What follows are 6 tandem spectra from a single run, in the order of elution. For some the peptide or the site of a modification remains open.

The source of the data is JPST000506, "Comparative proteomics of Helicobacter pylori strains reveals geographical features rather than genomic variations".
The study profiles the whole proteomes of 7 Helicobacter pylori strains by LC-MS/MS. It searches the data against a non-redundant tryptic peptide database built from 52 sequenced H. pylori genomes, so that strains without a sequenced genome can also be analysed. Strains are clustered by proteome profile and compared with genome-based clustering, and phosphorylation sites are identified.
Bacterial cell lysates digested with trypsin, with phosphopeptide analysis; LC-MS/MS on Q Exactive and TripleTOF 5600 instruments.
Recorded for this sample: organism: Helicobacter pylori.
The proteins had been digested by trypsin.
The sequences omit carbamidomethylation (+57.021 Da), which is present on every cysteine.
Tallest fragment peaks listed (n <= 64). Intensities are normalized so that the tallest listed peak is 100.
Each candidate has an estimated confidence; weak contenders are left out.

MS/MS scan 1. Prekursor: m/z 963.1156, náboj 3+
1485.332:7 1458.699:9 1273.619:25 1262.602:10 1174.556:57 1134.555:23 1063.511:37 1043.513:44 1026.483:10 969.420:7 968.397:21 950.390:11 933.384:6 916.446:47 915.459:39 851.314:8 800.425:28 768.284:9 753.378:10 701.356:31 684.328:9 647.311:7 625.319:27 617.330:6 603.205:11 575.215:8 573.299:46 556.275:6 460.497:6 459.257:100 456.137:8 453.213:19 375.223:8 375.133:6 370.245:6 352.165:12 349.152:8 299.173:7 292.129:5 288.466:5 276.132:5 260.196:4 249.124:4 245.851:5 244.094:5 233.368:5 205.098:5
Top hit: FFTPELNESALNGFQEFYQSYDLK
Reliability: fairly confident, 90%
Mods: none
Chemical formula: C135H187N29O42
Theoretical neutral mass: 2886.3388 Da
Mass error: -4.8 ppm
Explained intensity: 25%
Assignments:
ion	m/z
y2	260.20
internal ALN	299.17
y3	375.22
y5	625.32
y6	753.38
y7	916.45
y8	1063.51
y9-18	1174.56

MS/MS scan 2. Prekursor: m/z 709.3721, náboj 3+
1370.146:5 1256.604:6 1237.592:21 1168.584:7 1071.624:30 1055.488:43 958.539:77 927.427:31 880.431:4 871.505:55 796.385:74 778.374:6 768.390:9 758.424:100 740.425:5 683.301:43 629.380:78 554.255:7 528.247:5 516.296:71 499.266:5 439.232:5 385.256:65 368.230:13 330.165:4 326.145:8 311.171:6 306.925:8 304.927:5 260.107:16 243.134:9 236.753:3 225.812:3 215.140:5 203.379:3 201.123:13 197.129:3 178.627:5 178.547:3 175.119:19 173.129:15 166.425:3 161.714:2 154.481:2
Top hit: none found

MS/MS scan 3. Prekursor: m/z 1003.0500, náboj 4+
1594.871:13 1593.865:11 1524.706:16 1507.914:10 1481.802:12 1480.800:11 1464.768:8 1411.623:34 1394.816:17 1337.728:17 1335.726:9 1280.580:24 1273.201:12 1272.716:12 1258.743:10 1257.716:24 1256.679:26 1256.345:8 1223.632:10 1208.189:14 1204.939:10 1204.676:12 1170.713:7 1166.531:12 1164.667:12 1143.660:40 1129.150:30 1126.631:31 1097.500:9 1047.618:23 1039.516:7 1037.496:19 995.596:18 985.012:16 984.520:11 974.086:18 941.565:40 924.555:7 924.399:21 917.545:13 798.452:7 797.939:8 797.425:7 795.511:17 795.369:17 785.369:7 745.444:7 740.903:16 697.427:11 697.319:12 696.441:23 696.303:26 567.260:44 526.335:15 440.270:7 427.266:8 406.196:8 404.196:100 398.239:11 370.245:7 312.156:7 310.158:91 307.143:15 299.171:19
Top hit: IQGVVITHGTDTLEESAYFLNLVLHSTKPVVLVGAMR selected as M+1
Reliability: fairly confident, 90%
Mods: none
Chemical formula: C181H295N47O53S
Theoretical neutral mass: 4007.1554 Da
Explained intensity: 27%
Assignments:
ion	m/z
b3	299.17
a4	370.25
b4	398.24
y7	745.44
b15^2+	797.43
y17^2+	917.55
y9	941.57
y18^2+	974.09
y19^2+	1047.62
y20^2+	1129.15
y21^2+	1164.67
y11	1170.71
y22^2+	1208.19
y35^3+	1256.35
y35^3+ M+1	1256.68
y12	1257.72
y23^2+	1272.72
b13	1335.73
y13	1394.82
b14	1464.77

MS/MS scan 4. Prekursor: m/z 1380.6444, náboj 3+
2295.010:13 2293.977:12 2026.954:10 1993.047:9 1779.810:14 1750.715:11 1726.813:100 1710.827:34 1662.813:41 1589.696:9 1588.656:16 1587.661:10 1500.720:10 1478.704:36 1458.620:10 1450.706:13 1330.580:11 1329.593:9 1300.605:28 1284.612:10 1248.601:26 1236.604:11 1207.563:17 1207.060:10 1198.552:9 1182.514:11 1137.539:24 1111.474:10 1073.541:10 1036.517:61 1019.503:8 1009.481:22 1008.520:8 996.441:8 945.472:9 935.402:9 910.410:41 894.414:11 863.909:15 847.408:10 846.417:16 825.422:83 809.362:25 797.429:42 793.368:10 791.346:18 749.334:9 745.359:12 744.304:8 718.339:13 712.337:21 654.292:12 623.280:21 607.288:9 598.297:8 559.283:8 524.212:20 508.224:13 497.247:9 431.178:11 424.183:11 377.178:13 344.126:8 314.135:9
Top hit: RDPQTNLPNPDMVWDFWSNVPESLYQVTWVM(+15.99)SDR selected as M+1
Reliability: confident, 98%
Mods: oxidation on M31
Chemical formula: C185H268N48O57S2
Theoretical neutral mass: 4137.8989 Da
Explained intensity: 76%
Assignments:
ion	m/z
internal PES	314.14
internal PDM	344.13
y3	377.18
internal PNPD	424.18
b4	497.25
y4	524.21
y5-64	559.28
b5	598.30
y5	623.28
internal PNPDMV	654.29
b6	712.34
internal PESLYQ	718.34
internal PDMVWD	744.30
y6-64	745.36
y6-18	791.35
a7	797.43
y6	809.36
b7	825.42
y7-64	846.42
y14^2+	863.91
y7	910.41
a9	1008.52
y8	1009.48
b9-17	1019.50
b9	1036.52
y9-64	1073.54
y9	1137.54
b20-17^2+	1198.55
b20^2+	1207.06
b20^2+ M+1	1207.56
y10-64	1236.60
b11	1248.60
y10	1300.61
a13	1450.71
b13	1478.70
y12	1500.72
y14-64	1662.81
y14	1726.81
b15	1779.81
y17	2026.95

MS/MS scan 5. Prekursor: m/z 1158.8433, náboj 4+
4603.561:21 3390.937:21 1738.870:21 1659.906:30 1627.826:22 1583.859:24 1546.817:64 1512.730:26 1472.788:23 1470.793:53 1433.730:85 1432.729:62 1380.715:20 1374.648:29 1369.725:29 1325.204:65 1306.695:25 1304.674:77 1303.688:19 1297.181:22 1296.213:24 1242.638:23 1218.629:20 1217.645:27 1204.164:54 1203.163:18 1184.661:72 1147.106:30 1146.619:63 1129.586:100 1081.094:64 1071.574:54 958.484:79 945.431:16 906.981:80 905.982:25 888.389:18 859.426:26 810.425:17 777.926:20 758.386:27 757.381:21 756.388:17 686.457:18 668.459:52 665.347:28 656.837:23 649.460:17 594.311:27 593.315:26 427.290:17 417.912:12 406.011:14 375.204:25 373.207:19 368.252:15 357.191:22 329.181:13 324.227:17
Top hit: KINYSGFSESNFFTDMLGWLMPILVILGLWMFMANRMQK selected as M+3
Reliability: tentative, 60%
Assignments:
ion	m/z
b7	810.43
y18^2+	1081.09
y19^2+	1146.62
y20^2+	1203.16
y21^2+	1296.21
b12	1374.65
y12	1512.73
y14	1738.87

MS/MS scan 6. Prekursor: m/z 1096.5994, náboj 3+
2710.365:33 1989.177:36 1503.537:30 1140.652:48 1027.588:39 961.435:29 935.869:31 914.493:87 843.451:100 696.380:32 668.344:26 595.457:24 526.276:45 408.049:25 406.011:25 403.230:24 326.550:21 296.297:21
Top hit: ISQDGNLTSMLRFMVAGVLILLAFVAFFGR selected as M+1
Reliability: tentative, 45%
Alternatives: ISQDGN(+0.98)LTSMLRFMVAGVLILLAFVAFFGR, doubtful, 10%
Assignments under the best match:
ion	m/z
y4	526.28
y6	696.38
y7	843.45
y8	914.49
y10	1140.65